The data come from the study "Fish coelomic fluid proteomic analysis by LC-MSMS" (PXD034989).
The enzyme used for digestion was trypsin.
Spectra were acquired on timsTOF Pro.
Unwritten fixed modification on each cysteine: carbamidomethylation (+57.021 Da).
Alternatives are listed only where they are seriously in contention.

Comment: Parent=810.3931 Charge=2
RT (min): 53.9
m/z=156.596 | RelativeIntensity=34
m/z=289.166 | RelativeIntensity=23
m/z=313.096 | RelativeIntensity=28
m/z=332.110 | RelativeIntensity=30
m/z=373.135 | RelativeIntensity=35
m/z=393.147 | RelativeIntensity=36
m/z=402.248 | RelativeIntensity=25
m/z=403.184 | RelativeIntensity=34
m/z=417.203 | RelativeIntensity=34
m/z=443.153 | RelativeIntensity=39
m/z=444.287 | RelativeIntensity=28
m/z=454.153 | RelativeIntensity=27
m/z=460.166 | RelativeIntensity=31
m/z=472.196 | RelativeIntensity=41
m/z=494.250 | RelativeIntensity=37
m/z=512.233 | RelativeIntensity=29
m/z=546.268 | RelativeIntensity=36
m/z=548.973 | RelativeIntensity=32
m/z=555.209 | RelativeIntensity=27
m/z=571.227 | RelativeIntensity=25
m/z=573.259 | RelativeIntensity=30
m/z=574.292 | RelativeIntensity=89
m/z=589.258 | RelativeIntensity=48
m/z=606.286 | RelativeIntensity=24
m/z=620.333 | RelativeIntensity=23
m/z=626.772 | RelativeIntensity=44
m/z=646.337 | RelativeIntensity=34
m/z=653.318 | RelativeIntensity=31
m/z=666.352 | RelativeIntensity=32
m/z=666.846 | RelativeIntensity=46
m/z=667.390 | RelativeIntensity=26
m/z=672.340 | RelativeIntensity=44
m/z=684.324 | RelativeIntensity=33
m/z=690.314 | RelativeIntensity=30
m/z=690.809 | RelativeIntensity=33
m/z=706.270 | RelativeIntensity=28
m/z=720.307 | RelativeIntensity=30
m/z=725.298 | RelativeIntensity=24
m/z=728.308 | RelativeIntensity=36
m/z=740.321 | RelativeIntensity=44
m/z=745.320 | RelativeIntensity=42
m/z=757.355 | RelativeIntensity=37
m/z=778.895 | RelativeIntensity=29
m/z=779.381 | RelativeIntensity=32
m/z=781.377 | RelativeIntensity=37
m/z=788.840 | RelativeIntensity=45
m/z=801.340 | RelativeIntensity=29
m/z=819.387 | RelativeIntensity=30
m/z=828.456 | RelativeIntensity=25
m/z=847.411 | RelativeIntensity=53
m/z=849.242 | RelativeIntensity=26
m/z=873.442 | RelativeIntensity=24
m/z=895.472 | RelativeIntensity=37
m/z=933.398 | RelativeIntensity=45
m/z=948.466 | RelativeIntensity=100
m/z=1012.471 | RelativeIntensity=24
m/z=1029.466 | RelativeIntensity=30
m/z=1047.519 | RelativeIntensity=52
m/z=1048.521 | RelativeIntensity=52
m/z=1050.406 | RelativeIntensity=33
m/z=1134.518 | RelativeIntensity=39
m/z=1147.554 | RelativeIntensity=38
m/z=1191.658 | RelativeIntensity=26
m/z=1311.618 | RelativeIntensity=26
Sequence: ISEDQVTCLGDLNR - almost certain, 99%
Mods: only the fixed ones
Chemical formula: C65H110N20O26S
Precursor error: +5.9 ppm
Cleavages seen: 7 of 13
From protein: deoxyribonuclease II (dnase2b, A0A8D0ARI4)
Observed mass: 1618.772 Da
Fragment matches:
y2: 289.166
internal-SED: 332.110
internal-EDQ: 373.135
y3: 402.248
internal-SEDQ: 460.166
b5: 573.259
y5: 574.292
y13-NH3^2: 745.320
y7: 847.411
b8: 933.398
y8: 948.466
b9-NH3: 1029.466
y9: 1047.519
y9 isotope: 1048.521